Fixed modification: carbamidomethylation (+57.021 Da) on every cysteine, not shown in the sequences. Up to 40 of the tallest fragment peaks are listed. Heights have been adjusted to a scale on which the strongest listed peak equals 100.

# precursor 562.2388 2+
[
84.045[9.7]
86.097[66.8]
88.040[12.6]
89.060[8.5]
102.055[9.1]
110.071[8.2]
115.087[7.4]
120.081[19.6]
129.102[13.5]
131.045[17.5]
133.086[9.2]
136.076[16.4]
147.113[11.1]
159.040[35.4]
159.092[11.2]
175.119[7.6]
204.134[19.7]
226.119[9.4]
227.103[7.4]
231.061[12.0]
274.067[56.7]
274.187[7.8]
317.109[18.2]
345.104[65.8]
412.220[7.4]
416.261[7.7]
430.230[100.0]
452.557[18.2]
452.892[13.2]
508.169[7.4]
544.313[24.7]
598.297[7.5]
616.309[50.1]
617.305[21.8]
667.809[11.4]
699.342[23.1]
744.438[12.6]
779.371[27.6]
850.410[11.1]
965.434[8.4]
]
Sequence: (+43.01)-DDAYWPEGK, probability 99%
Modified residues: carbamylation on the N-terminus | Molecular formula: C50H66N12O18 | Precursor error: +1.1 ppm | Bond coverage: 7 of 8 | Source protein: Scaffold attachment factor B2 (SAFB2, Q14151) | Taxon: Homo sapiens
Fragment ions:
84.045  imm. E-H2O
88.040  imm. D
102.055  imm. E
129.102  y1-H2O
131.045  a1
136.076  imm. Y
147.113  y1
159.040  b1
159.092  imm. W
204.134  y2
227.103  int PE
274.067  b2
317.109  a3
345.104  b3
412.220  y4-H2O
430.230  y4
508.169  b4
598.297  y5-H2O
616.309  y5
779.371  y6
850.410  y7
965.434  y8

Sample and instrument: The sample was prepared from Homo sapiens. The sample: strain: U2OS; treatment: hydroxyurea; time: 24 h; extract: His10-SUMO-2 conjugate purification (denaturing). The digesting enzyme was trypsin. Method used for fragmentation: HCD.